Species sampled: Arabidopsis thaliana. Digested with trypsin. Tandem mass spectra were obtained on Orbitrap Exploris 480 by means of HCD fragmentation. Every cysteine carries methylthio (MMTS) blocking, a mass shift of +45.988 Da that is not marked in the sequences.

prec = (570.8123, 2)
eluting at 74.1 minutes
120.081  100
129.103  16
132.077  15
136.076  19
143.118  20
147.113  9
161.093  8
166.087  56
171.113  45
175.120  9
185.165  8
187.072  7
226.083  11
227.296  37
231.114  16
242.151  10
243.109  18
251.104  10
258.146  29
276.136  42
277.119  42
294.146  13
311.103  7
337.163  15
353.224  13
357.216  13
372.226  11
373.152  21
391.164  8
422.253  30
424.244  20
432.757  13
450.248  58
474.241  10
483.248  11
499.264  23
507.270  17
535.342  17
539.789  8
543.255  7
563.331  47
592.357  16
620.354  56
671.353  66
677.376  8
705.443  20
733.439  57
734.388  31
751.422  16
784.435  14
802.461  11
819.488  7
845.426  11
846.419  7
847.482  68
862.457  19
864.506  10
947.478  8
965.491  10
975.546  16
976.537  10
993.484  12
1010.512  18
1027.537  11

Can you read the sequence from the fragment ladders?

The 2+ precursor ion, m/z 570.8123, has neutral mass 1139.610 Da.

y series, read from the C-terminus, beginning at water plus a proton (19.018):
y1 166.087: +147.069 = F
y2 294.146: +128.059 = Q
y 1027.537: +733.391 = a gap that this step does not resolve
From: last y ion; to: whole peptide (MH+); difference: 113.08 = L/I

b ladder (N-terminus first), start = proton (1.007):
b2 171.113: +170.106 = a gap (could be A + V, or G + L/I, in either order)
b3 242.151: +71.038 = A
b5 450.248: +208.097 = a gap (could be A + H, in either order)
b6 563.331: +113.083 = L/I
b7 620.354: +57.023 = G
b8 733.439: +113.085 = L/I
b9 847.482: +114.043 = N
b10 975.546: +128.064 = Q
From the last b ion to the whole peptide (MH+ - H2O): 147.06 = F

Across the two ladders, b 171.113 to the complement of y 1027.537: 57.03 = G

Result: LGA{208.097}LGLNQF, incomplete where a mass is shown. Each L may be isoleucine.

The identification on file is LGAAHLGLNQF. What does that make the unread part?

208.097 Da is AH, whose residues add up to 208.096.
The whole peptide comes to 1139.609 Da, against 1139.610 measured.

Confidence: very high, 99%
Explained peaks:
y1+	166.087
y2+	294.146
y10+	1027.537
b2+	171.113
b3+	242.151
b5+	450.248
b6+	563.331
b7+	620.354
b8+	733.439
b9+	847.482
b9++	424.244
b10+	975.546
y2-H2O+	276.136
y2-NH3+	277.119
y3-NH3+	391.164
y10-NH3+	1010.512
a2+	143.118
a5+	422.253
a7+	592.357
a8+	705.443
a9+	819.488
NQ internal	243.109
GAAH internal	337.163
F immonium	120.081